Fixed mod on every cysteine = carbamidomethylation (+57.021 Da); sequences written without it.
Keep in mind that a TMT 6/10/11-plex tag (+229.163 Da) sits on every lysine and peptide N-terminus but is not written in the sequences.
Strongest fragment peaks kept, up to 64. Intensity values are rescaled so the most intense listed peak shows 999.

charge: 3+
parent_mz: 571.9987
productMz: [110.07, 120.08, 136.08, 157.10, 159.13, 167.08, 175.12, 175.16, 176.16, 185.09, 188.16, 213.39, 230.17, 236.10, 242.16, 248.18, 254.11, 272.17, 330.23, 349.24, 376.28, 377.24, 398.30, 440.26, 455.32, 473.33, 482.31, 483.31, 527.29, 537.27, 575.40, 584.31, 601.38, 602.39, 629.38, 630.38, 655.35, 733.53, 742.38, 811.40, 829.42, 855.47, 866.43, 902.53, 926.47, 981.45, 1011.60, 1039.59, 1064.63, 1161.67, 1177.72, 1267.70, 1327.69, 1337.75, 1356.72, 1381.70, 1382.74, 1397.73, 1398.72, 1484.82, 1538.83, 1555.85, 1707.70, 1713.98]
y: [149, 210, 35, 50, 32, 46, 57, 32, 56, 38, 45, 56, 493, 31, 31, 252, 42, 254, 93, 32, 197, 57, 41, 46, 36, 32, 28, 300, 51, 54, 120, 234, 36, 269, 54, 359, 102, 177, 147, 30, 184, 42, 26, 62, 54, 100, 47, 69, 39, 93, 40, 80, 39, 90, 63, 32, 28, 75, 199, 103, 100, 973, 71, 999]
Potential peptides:
* FCLSEDKK (90%)
Molecular formula: C68[13C]12H131N14[15N]3O21S | Theoretical neutral mass: 1712.9740 Da | Error: +0.2 ppm | Explained intensity: 31% | Backbone bonds with an ion: 6 of 7 | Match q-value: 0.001 | Protein: Cofilin-1 (CFL1, P23528) | Precursor neutral mass: 1712.974 Da | Termini: one end was not made by the enzyme
Interpreted peaks: y1 at 376.28; y2 at 733.53; y5 at 1064.63; y6 at 1177.72; y7 at 1337.75; b1 at 377.24; b2 at 537.27; b5 at 866.43; b6 at 981.45; a1 at 349.24; precursor at 1713.98; imm F at 120.08; whole tag at 230.17

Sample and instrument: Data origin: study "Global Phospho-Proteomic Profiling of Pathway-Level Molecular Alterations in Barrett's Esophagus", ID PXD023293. The analysed material came from Homo sapiens. The sample: material: esophageal biopsy; multiplexed: Barrett's esophagus, paired adjacent normal and non-Barrett's control biopsies. The digestion used trypsin. Spectra from Q Exactive HF-X. Peaks come from MaxQuant's processed lists, in which most multiply charged fragments are given as 1+.